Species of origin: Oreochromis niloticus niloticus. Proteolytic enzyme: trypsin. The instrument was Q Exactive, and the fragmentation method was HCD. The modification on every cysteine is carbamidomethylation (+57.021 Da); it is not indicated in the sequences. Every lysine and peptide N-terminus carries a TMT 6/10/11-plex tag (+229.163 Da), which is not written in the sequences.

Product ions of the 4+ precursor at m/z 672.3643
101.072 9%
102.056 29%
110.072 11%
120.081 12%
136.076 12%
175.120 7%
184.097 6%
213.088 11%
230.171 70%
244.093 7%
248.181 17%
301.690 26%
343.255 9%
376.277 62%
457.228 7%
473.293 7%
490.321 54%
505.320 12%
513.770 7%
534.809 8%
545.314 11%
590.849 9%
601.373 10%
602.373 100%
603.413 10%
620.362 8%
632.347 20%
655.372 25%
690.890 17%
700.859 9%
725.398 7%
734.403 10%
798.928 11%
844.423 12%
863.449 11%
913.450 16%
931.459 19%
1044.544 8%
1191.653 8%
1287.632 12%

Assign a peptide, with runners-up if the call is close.
1. IREDLPNLEASEETEQINK | almost certain

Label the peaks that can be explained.
101.072 imm(Q), 102.056 imm(E), 230.171 intact tag, 343.255 b1, 376.277 y1, 473.293 y2-NH3, 490.321 y2, 590.849 b8 2+, 655.372 b9 2+, 690.890 b10 2+, 725.398 b11-H2O 2+, 734.403 b11 2+, 798.928 b12 2+, 863.449 b13 2+

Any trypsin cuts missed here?
Number missed: 1, directly after R2.

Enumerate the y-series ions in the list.
y1 and y2.

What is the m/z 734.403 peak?
m/z 734.403 corresponds to b11 2+, i.e. the first 11 residues (IREDLPNLEAS), charge 2+.